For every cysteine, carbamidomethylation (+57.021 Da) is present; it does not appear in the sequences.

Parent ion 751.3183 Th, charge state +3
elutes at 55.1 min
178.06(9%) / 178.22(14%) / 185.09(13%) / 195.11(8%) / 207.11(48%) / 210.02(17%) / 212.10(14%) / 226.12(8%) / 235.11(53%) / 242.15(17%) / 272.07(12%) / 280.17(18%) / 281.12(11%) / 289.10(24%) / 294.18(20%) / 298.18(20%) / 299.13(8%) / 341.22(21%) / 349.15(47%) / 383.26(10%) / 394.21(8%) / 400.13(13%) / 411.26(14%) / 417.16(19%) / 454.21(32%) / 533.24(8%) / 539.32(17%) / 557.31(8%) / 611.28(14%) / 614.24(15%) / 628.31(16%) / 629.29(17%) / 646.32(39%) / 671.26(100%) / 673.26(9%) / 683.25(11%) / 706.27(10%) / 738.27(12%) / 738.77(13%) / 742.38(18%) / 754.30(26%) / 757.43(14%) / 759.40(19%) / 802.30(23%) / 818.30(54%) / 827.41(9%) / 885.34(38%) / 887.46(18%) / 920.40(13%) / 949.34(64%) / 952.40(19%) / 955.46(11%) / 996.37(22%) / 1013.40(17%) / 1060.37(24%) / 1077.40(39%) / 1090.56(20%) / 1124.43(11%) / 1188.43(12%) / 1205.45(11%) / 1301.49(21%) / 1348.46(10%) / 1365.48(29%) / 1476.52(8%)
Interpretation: YANPSLLQCQQMM(ox)GCCFK 80% or YANPSLLQCQQM(ox)MGCCFK 15%
The doubt is over which residue is modified.
Neutral mass: 2250.933 Da
Fragment annotation (best match):
- 185.09: PS internal
- 207.11: a2
- 212.10: NP internal
- 235.11: b2
- 242.15: LQ internal
- 280.17: PSL-H2O internal
- 281.12: NPS-H2O internal
- 289.10: QC internal
- 294.18: y2
- 298.18: PSL internal
- 299.13: NPS internal
- 349.15: b3
- 411.26: PSLL internal
- 417.16: QCQ internal
- 454.21: y3
- 533.24: b5
- 539.32: PSLLQ internal
- 614.24: y4
- 628.31: b6-H2O
- 629.29: b6-NH3
- 646.32: b6
- 671.26: y5
- 683.25: y10^2
- 742.38: b7-NH3
- 754.30: y6-CH4SO
- 759.40: b7
- 818.30: y6
- 885.34: y7-CH4SO
- 887.46: b8
- 920.40: y15-CH4SO^2
- 949.34: y7
- 952.40: y15^2
- 1013.40: y8-CH4SO
- 1060.37: y8-NH3
- 1077.40: y8
- 1188.43: y9-NH3
- 1205.45: y9
- 1301.49: y10-CH4SO
- 1348.46: y10-NH3
- 1365.48: y10
- 1476.52: y11-NH3

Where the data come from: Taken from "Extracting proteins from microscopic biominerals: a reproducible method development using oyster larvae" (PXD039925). In terms of species, the sample is from Magallana hongkongensis. Sample conditions: material: larval shell; time: larva. Protein cleavage by trypsin. Note that the data were acquired on Orbitrap Fusion Lumos with HCD fragmentation.